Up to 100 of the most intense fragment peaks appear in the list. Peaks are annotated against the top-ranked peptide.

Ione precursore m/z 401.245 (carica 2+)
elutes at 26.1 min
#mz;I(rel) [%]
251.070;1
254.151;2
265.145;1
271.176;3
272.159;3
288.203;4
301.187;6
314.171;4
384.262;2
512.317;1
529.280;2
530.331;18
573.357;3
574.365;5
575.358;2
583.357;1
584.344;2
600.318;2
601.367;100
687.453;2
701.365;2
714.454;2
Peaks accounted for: 288.203 -> y2 | 530.331 -> y4 | 601.367 -> y5 | 301.187 -> y5^2 | 714.454 -> y6 | 272.159 -> b3 | 271.176 -> y2-17 | 384.262 -> y3-17 | 512.317 -> y4-18 | 583.357 -> y5-18 | 584.344 -> y5-17 | 254.151 -> b3-18 | 314.171 -> internal LAE
Shortlist:
- SLAELLR 0.50
- SLAELIR 0.50
The sequence fits with Ile and with Leu.
Observed mass: 800.475 Da

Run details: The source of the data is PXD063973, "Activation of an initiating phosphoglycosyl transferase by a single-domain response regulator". Biological source: Myxococcus xanthus DK 1622. Conditions of this sample: strain: DK1622 background; material: cells. The protein sample was treated with trypsin for digestion. MS2 spectra: HCD, acquired on Orbitrap Exploris 480.